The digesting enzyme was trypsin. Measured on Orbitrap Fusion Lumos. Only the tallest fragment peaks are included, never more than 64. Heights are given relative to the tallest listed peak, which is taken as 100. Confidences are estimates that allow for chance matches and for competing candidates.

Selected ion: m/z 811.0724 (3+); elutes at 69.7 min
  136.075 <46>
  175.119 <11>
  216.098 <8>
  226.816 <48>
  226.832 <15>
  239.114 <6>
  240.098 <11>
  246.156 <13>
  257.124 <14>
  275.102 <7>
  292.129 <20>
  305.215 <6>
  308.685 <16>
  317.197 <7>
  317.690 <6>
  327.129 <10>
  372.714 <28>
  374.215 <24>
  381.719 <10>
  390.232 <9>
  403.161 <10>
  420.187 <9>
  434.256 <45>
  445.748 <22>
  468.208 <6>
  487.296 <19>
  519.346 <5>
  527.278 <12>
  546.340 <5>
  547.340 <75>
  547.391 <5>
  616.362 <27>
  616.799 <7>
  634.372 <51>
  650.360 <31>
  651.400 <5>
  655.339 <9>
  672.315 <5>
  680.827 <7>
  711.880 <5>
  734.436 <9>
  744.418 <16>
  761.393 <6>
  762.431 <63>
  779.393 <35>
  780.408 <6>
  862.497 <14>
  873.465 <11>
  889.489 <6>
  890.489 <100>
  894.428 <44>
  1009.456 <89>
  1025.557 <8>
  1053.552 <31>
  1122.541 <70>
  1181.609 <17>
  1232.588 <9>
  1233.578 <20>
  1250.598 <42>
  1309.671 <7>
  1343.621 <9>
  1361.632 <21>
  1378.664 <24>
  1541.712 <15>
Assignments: 175.119: y_1, 246.156: y_2, 374.215: y_3, 487.296: y_4, 650.360: y_5, 894.428: y_7, 1009.456: y_8, 1122.541: y_9, 1250.598: y_10, 1378.664: y_11, 1541.712: y_12, 434.256: b_1, 547.340: b_2, 634.372: b_3, 762.431: b_4, 890.489: b_5, 1053.552: b_6, 1181.609: b_7, 1309.671: b_8, 761.393: y_6-H2O, 1232.588: y_10-H2O, 1233.578: y_10-NH3, 616.799: y_10-H2O²⁺, 1361.632: y_11-NH3, 680.827: y_11-H2O²⁺, 616.362: b_3-H2O, 744.418: b_4-H2O, 873.465: b_5-NH3, 519.346: a_2, 734.436: a_4, 862.497: a_5, 1025.557: a_6, 216.098: int SQ, 257.124: int QQ, 292.129: int QY, 420.187: int QQY, 136.075: immonium Y, 305.215: cleaved tag
Candidates:
1. (+304.21)-ELSQQYQQLDDEYLQAR: 0.99
PTMs: a TMTpro tag on the N-terminus; Monoisotopic mass: 2430.1988 Da; Precursor error: -1.4 ppm; Observed mass: 2430.195 Da; Residues whose order the peaks leave open: D11-E12